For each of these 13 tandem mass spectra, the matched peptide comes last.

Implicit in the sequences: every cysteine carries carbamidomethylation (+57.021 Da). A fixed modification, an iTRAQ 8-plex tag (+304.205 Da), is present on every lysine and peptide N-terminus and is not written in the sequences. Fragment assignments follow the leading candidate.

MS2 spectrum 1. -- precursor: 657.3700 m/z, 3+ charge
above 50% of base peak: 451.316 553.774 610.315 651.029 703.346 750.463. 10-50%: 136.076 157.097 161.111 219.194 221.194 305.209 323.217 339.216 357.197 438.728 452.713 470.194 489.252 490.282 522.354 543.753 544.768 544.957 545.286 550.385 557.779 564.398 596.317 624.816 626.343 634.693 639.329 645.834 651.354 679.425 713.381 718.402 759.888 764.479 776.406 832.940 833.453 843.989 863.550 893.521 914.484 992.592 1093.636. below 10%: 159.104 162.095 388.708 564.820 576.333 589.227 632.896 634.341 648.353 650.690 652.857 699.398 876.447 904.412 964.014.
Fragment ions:
y1 +K	451.316
y2 +I	564.398
y3 +D	679.425
y4 +A	750.463
y5 +I	863.550
y6 +E	992.592
y7 +T	1093.636
b3 +AAE	576.333
b4 +H	713.381
b4^2+	357.197
b5 +Y	876.447
b5^2+	438.728
b6^2+ +T	489.252
b7^2+ +E	553.774
b8^2+ +I	610.315
b9^2+ +A	645.834
b10^2+ +D	703.346
b11^2+ +I	759.888
b7-H2O^2+	544.768
parent-H2O^3+	651.029
parent-NH3^3+	651.354
immonium Y	136.076
intact tag	305.209
Top candidate: AAEHYTEIADIK picked at isotope +1, 99%
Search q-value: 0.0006; Species: Phaeodactylum tricornutum

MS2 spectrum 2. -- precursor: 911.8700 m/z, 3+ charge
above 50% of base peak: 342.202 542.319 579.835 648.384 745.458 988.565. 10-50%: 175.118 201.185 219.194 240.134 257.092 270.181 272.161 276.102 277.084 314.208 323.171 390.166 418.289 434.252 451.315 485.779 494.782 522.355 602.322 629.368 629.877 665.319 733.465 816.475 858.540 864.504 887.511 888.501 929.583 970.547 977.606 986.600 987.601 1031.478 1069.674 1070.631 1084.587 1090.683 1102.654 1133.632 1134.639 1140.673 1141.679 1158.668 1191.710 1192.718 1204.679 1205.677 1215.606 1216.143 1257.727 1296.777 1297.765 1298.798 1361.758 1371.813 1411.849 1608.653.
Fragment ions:
y1 +R	175.118
y7	745.458
y8 +I	858.540
y9 +A	929.583
y10 +G	986.600
y11 +M(ox)	1133.632
y12 +A	1204.679
b1 +E	434.252
b3 +TL	648.384
b5 +PA	816.475
b6 +A	887.511
b7 +T	988.565
b9 +IG	1158.668
b10 +V	1257.727
b7-H2O	970.547
b9-H2O	1140.673
internal PAA	240.134
internal IGV	270.181
internal TIG	272.161
internal AM(ox)G	276.102
internal TVL	314.208
y10 iso1	987.601
y11 iso1	1134.639
b9-H2O iso1	1141.679
y12 iso1	1205.677
Top candidate: ETLPAATIGVLGVAM(ox)GAIGTVLSLR picked at isotope +3, 99%
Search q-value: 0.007; Species: Phaeodactylum tricornutum

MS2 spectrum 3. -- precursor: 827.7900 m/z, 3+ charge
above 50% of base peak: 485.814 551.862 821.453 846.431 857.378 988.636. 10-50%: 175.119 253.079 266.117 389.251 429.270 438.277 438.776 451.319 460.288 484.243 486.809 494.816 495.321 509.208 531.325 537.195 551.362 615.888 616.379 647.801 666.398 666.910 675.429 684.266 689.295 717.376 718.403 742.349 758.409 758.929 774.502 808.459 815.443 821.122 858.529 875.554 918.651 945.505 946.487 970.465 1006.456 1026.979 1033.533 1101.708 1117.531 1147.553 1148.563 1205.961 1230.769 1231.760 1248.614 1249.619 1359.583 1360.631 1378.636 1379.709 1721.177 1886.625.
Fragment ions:
y1 +R	175.119
y3 +TI	389.251
y4 +A	460.288
y5 +A	531.325
y7 +DA	717.376
y8 +E	846.431
y9 +V	945.505
y11 +DS	1147.553
y12 +T	1248.614
b4	675.429
b5 +V	774.502
b6 +T	875.554
b7 +L	988.636
b8 +L	1101.708
b9 +E	1230.769
y13-NH3	1360.631
parent-NH3^3+	821.122
parent-NH3^3+ iso1	821.453
y11 iso1	1148.563
y12 iso1	1249.619
Top candidate: GSILVTLLETDSVEDAAATIR picked at isotope +3, 99%
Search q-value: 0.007; Species: Phaeodactylum tricornutum

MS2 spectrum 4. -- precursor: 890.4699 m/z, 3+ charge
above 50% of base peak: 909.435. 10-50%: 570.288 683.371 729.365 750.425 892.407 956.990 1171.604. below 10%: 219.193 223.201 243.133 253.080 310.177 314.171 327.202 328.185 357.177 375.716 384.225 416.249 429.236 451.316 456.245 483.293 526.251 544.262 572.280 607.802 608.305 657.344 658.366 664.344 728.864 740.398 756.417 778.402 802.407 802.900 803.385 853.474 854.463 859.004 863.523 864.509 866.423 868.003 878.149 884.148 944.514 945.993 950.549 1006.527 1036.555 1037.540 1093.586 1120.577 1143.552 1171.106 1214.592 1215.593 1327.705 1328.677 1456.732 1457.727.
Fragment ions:
y1 +K	451.316
y4 +PSD	750.425
y4^2+	375.716
y5 +L	863.523
y6 +S	950.549
b8	1143.552
b9 +A	1214.592
b10 +L	1327.705
b11 +E	1456.732
b9 iso1	1215.593
b11 iso1	1457.727
Top candidate: EFSGDFGVALEFLSLPSDK picked at isotope +3, 90%
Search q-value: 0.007; Species: Phaeodactylum tricornutum

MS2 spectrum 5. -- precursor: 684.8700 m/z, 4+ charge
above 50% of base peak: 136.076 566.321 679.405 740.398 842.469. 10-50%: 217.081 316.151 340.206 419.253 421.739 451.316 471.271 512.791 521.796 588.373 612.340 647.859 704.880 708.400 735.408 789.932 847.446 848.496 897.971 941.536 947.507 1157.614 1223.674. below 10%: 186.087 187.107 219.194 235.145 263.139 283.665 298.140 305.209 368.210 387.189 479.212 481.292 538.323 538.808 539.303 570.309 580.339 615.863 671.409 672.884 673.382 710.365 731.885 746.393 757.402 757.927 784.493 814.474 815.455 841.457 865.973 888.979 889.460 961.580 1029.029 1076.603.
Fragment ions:
y1 +K	451.316
y2 +H	588.373
y3 +M(ox)	735.408
y3^2+	368.210
y4 +I	848.496
y5 +I	961.580
y5^2+	481.292
y6 +D	1076.603
y6^2+	538.808
y7 +F	1223.674
y7^2+	612.340
y8^2+ +A	647.859
y9^2+ +N	704.880
y10^2+ +A	740.398
y11^2+ +V	789.932
y12^2+ +D	847.446
y13^2+ +T	897.971
y14^2+ +V	947.507
y15^2+ +Y	1029.029
b1 +N	419.253
b2 +F	566.321
b3 +L	679.405
b4 +Y	842.469
b5 +V	941.536
b7 +TD	1157.614
y3-CH4SO	671.409
y4-CH4SO	784.493
y7-CH4SO^2+	580.339
y8-CH4SO^2+	615.863
y9-CH4SO^2+	672.884
y10-CH4SO^2+	708.400
y10-NH3^2+	731.885
y13-CH4SO^2+	865.973
y13-NH3^2+	889.460
a2	538.323
a4	814.474
internal AN	186.087
internal TD	217.081
internal YV-CO	235.145
internal YV	263.139
internal VTD-H2O	298.140
internal VTD	316.151
internal TDVA	387.189
internal YVTD	479.212
immonium Y	136.076
intact tag	305.209
y9-CH4SO^2+ iso1	673.382
Top candidate: NFLYVTDVANAFDIIM(ox)HK picked at isotope +1, 99%
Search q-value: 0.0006; Species: Phaeodactylum tricornutum

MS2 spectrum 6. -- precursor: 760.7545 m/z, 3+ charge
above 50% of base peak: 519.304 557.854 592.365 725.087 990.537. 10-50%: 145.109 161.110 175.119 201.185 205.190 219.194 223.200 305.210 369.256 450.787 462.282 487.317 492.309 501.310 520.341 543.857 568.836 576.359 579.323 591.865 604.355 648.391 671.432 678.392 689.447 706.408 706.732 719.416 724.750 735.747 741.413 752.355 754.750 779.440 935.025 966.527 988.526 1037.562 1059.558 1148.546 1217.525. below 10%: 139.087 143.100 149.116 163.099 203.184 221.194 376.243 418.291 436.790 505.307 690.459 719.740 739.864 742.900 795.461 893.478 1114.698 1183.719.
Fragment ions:
y1 +R	175.119
y5	579.323
y6 +V	678.392
y7 +T	779.440
y8 +N	893.478
b1^2+ +K	369.256
b2^2+ +Y	450.787
b3^2+ +T	501.310
b4 +L	1114.698
b4^2+	557.854
y9-H2O	988.526
y10-H2O	1148.546
b3-H2O^2+	492.309
b7-NH3^2+	742.900
parent-H2O^3+	754.750
intact tag	305.210
Top candidate: KYTLCP(ox)NTVYAIGR, 90%
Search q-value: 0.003; Species: Phaeodactylum tricornutum

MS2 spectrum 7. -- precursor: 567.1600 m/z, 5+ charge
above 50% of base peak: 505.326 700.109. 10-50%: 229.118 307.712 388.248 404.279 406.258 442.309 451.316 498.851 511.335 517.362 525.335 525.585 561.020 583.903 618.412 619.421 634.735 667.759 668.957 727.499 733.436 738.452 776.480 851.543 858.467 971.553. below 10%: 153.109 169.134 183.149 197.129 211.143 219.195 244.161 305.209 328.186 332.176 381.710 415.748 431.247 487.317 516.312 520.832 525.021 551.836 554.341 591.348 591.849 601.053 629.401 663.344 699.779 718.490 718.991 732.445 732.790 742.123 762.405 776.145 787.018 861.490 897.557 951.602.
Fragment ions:
y1 +K	451.316
y2^2+ +K	442.309
y3^2+ +L	498.851
y5^2+ +GI	583.903
y6^2+ +A	619.421
y7^2+ +V	668.957
y8^2+ +V	718.490
y9^2+ +H	787.018
y9^3+	525.021
y10^2+ +E	851.543
y11^3+ +V	601.053
y12^2+ +T	951.602
y12^3+	634.735
y13^3+ +V	667.759
y14^3+ +P	700.109
y15^3+ +D	738.452
y16^3+ +L	776.145
b1 +T	406.258
b2 +V	505.326
b3 +L	618.412
b4 +D	733.436
b14^2+	861.490
b2-H2O	487.317
internal PV-CO	169.134
internal PV	197.129
internal LD	229.118
internal VLD	328.186
internal PVTVEH	663.344
intact tag	305.209
y8^2+ iso1	718.991
y16^3+ iso1	776.480
Top candidate: TVLDPVTVEHVVAGILKK picked at isotope +1, 99%
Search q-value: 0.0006; Species: Phaeodactylum tricornutum

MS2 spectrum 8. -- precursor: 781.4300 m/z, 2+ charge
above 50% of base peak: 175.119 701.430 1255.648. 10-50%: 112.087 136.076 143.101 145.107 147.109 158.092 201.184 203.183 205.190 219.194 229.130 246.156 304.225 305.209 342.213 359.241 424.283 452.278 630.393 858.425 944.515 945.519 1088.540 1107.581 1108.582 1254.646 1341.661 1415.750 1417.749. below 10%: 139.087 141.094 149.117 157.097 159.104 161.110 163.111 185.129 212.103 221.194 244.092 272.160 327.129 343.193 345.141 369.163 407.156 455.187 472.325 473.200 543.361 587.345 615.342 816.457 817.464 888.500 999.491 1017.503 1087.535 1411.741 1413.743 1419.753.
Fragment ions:
y1 +R	175.119
y2 +A	246.156
y3 +L	359.241
y4 +L	472.325
y5 +A	543.361
y6 +S	630.393
y7 +A	701.430
y8 +D	816.457
y10 +GA	944.515
y11 +Y	1107.581
b1 +F	452.278
b2 +Y	615.342
b5 +GAD	858.425
b8 +ASA	1087.535
y1-NH3	158.092
y2-NH3	229.130
y3-NH3	342.213
a1	424.283
a2	587.345
internal AL	185.129
internal GAD	244.092
internal SAL	272.160
internal ADAS	345.141
internal YGAD	407.156
immonium R-NH3	112.087
immonium Y	136.076
y8 iso1	817.464
y10 iso1	945.519
b8 iso1	1088.540
y11 iso1	1108.582
Top candidate: FYGADASALLAR picked at isotope +3, 99%
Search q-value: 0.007; Species: Phaeodactylum tricornutum

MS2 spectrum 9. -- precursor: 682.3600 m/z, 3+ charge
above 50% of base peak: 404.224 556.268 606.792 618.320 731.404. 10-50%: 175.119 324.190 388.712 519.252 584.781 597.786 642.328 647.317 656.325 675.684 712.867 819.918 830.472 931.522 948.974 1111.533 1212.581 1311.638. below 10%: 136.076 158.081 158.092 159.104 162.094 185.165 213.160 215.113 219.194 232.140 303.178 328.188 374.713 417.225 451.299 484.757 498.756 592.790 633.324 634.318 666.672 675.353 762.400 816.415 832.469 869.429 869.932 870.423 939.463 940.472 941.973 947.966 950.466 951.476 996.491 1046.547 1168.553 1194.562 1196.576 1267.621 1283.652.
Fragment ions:
y1 +R	175.119
y2 +G	232.140
y3 +A	303.178
y4 +T	404.224
y5 +D	519.252
y6 +V	618.320
y7 +I	731.404
y8 +V	830.472
y9 +T	931.522
y10 +D	1046.547
b3^2+ +ARD	324.190
b4^2+ +E	388.712
b5^2+ +G	417.225
b6^2+ +Y	498.756
b7 +D	1111.533
b7^2+	556.268
b8 +T	1212.581
b8^2+	606.792
b9 +V	1311.638
b9^2+	656.325
b10^2+ +I	712.867
b11^2+ +V	762.400
b12^2+ +D	819.918
y1-NH3	158.092
y2-NH3	215.113
b5-NH3	816.415
b8-H2O	1194.562
b8-H2O^2+	597.786
b9-H2O^2+	647.317
a9	1283.652
parent-H2O^3+	675.353
parent-NH3^3+	675.684
internal VI-CO	185.165
internal VI	213.160
internal IVD	328.188
immonium Y	136.076
Top candidate: ARDEGYDTVIVDTAGR picked at isotope +3, 99%
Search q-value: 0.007; Species: Phaeodactylum tricornutum

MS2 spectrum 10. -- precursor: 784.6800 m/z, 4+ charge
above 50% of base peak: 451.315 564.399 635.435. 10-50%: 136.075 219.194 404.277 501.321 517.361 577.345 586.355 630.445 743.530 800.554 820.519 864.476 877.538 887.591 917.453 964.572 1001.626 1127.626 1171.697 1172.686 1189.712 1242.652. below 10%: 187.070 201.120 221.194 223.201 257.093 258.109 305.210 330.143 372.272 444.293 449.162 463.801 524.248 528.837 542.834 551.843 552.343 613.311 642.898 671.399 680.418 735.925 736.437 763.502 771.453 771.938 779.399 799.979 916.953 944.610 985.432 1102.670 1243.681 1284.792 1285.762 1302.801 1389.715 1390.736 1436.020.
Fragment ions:
y1 +K	451.315
y2 +I	564.399
y3 +A	635.435
y4 +Q	763.502
y5 +G	820.519
y6 +G	877.538
y7 +S	964.572
y8 +Y	1127.626
y9 +D	1242.652
y10 +F	1389.715
b1 +V	404.277
b2 +L	517.361
b3 +L	630.445
b4 +L	743.530
b5 +G	800.554
b6 +S	887.591
b7 +G	944.610
b8 +G	1001.626
b9 +T	1102.670
b10 +S	1189.712
b11 +I	1302.801
y9-NH3^2+	613.311
y12-H2O^2+	779.399
b10-H2O	1171.697
b11-H2O	1284.792
internal GE	187.070
internal AGE	258.109
internal GEFD	449.162
immonium Y	136.075
intact tag	305.210
Top candidate: VLLLGSGGTSIGQAGEFDYSGGQAIK picked at isotope +2, 95%
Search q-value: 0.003; Species: Phaeodactylum tricornutum

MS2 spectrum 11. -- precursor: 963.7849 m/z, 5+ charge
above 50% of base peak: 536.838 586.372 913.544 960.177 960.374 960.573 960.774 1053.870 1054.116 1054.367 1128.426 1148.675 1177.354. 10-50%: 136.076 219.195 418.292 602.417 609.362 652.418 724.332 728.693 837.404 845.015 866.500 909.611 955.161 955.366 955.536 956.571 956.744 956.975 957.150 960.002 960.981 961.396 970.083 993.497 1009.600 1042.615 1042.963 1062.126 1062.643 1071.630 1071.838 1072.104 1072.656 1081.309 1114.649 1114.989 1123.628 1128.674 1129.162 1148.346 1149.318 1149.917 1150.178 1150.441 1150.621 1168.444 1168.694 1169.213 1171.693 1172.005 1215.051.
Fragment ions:
y13^2+	845.015
y14^2+ +H	913.544
y14^3+	609.362
y15^2+ +L	970.083
y17^2+ +AL	1062.126
y23^3+	1009.600
y26^3+ +TTL	1114.649
y27^3+ +T	1148.346
y28^3+ +S	1177.354
y29^3+ +L	1215.051
b1 +L	418.292
b3 +IA	602.417
b6 +PPI	909.611
b7 +Y	1072.656
b24^3+	1042.615
b25^3+ +S	1071.630
parent-NH3^5+	960.177
immonium Y	136.076
parent-NH3^5+ iso1	960.374
parent-NH3^5+ iso2	960.573
parent-NH3^5+ iso3	960.774
y26^3+ iso1	1114.989
y27^3+ iso1	1148.675
Top candidate: LIAPPIYVLSTTTLDKDAGIALLHSAIDAIRDVIALK picked at isotope +1, 90%
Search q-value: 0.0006; Species: Phaeodactylum tricornutum

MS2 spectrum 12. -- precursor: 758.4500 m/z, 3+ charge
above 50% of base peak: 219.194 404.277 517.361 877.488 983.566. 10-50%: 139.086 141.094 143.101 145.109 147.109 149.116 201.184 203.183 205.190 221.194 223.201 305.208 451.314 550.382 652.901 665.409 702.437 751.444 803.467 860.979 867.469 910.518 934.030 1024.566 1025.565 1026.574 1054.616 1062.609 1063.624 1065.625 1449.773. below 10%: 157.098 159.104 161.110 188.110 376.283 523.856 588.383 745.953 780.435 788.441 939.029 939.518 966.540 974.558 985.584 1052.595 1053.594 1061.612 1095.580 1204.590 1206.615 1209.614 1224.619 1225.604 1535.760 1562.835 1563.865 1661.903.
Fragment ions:
y1 +K	451.314
y2 +V	550.382
y3 +D	665.409
y4 +D	780.435
y5 +S	867.469
y6 +V	966.540
y7 +E	1095.580
y8 +E	1224.619
y10^2+ +PK	877.488
y11^2+ +L	934.030
b1 +V	404.277
b2 +L	517.361
b4^2+ +PK	523.856
b5^2+ +E	588.383
b6^2+ +E	652.901
b7^2+ +V	702.437
b8^2+ +S	745.953
b9^2+ +D	803.467
b10^2+ +D	860.979
b11^2+ +V	910.518
y8-H2O	1206.615
a1	376.283
parent-H2O^3+	751.444
internal PKEE	788.441
Top candidate: VLPKEEVSDDVK picked at isotope +3, 99%
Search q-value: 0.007; Species: Phaeodactylum tricornutum

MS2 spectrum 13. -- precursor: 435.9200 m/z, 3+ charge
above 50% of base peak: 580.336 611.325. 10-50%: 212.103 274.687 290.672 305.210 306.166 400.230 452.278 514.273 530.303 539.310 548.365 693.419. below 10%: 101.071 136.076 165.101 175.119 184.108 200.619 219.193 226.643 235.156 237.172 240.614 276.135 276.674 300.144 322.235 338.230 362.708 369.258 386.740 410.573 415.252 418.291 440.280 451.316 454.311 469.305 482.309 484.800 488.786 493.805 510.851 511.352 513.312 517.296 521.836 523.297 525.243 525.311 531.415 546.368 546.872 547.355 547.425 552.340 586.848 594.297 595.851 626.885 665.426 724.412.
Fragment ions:
y1 +R	175.119
y4 +PAG	400.230
y4^2+	200.619
y5 +N	514.273
y6 +P	611.325
y6^2+	306.166
y7 +L	724.412
y7^2+	362.708
b1 +F	452.278
b2 +Q	580.336
b3 +L	693.419
y6-NH3	594.297
a2	552.340
a3	665.426
internal PN-CO	184.108
internal PN	212.103
immonium Q	101.071
intact tag	305.210
Top candidate: FQLPNPAGR picked at isotope +2, 99%
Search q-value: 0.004; Species: Phaeodactylum tricornutum

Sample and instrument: Derived from Phaeodactylum tricornutum. For digestion, trypsin was used. Instrument for these spectra: LTQ Orbitrap Velos.